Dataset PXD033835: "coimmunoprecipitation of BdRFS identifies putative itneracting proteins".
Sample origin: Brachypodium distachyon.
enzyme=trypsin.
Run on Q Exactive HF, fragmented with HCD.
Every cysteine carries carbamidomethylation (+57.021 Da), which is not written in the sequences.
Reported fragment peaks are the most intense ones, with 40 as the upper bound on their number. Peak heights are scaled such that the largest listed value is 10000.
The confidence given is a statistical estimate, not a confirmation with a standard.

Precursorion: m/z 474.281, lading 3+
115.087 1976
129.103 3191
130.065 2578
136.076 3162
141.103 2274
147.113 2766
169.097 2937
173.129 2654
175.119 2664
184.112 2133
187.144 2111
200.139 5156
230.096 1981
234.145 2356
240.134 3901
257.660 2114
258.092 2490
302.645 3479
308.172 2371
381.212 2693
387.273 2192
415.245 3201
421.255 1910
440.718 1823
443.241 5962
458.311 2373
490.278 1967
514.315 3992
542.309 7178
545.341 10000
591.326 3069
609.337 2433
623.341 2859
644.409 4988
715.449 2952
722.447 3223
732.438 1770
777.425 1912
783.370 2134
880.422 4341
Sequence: HGLLSTPAVSAVIR
Probability correct: 0.99
PTMs: none
Molecular formula: C63H109N19O18
Calculated mass: 1419.8198 Da
From protein: phosphoglucomutase (alpha-D-glucose-1,6-bisphosphate-dependent) (LOC100838190, A0A0Q3JDL9)
Position in protein: 130-143
Neutral mass: 1419.821 Da
Explained peaks: y1 (175.12), b3 (308.17), y3 (387.27), b4 (421.26), y4 (458.31), b5-H2O (490.28), y5 (545.34), b6-H2O (591.33), b6 (609.34), y6 (644.41), y7 (715.45), b8 (777.43)